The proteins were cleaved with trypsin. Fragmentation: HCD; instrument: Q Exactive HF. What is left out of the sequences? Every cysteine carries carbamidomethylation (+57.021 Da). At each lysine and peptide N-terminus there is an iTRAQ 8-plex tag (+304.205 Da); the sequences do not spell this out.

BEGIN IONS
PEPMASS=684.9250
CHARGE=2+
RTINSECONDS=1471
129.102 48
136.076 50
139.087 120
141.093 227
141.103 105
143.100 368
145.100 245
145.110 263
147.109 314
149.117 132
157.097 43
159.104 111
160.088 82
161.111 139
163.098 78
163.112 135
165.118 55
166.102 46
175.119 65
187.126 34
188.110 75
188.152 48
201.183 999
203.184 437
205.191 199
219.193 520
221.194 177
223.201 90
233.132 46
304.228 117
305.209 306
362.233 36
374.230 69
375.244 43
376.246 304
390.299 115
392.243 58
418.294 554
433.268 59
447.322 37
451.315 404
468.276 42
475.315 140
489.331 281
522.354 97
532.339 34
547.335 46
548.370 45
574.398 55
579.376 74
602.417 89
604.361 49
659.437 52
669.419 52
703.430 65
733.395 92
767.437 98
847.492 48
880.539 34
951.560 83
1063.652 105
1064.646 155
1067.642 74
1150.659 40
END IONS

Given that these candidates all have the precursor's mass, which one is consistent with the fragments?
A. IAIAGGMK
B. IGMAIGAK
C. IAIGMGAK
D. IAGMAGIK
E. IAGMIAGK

C, sequence IAIGMGAK.

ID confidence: 0.99
Fragment ions: cleaved tag (305.209), a1 (390.299), b1 (418.294), y1 (451.315), b2 (489.331), y2 (522.354), y3 (579.376), b3 (602.417), b4 (659.437), y5 (767.437), b6 (847.492), y7 (951.560)